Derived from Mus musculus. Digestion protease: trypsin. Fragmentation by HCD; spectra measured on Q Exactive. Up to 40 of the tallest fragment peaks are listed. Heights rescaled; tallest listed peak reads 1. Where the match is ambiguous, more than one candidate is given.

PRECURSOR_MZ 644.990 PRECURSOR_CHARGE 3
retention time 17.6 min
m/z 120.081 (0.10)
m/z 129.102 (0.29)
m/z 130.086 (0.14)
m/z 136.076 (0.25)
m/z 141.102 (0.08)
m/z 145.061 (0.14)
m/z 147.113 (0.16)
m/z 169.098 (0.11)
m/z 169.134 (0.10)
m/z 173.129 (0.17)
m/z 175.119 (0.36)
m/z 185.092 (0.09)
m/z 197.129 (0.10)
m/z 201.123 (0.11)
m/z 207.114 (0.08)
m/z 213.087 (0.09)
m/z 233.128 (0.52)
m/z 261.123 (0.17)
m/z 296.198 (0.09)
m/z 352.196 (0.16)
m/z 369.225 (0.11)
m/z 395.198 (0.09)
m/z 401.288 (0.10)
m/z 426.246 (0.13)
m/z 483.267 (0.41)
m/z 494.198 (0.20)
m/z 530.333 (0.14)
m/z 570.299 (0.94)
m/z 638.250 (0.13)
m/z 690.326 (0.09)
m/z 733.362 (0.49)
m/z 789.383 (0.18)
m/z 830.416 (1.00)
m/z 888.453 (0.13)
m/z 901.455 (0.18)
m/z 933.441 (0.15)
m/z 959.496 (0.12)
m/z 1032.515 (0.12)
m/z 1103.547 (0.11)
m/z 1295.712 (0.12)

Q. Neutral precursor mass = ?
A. M = (m/z − 1.00728) × 3 = 1931.948 Da.

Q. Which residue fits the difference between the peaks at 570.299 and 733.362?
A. The peaks are 163.063 apart, matching tyrosine (Y) with residue mass 163.063.

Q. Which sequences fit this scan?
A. GSPDGSHPVVVAPYSGGPPR
Match confidence: 99%

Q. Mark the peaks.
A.
- y1+, 175.119
- y3+, 369.225
- y4+, 426.246
- y5+, 483.267
- y6+, 570.299
- y7+, 733.362
- y8+, 830.416
- y9+, 901.455
- y13+, 1295.712
- b2+, 145.061
- b7+, 638.250
- b10+, 933.441
- b11+, 1032.515
- b12+, 1103.547
- y3-NH3+, 352.196
- int AP-CO, 141.102
- int AP, 169.098
- int PV-CO, 169.134
- int SP, 185.092
- int PV, 197.129
- int PD, 213.087
- int PY-CO, 233.128
- int PY, 261.123
- int PVV, 296.198
- int PDGSH, 494.198
- Y immonium, 136.076

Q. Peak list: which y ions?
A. y1, y3, y4, y5, y6, y7, y8, y9 and y13.

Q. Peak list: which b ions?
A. b2, b7, b10, b11 and b12.

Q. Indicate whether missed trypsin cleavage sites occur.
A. Missed cleavages: none.

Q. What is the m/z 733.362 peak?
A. At m/z 733.362 the ion is y7+, which denotes the last 7 residues (YSGGPPR), charge 1+.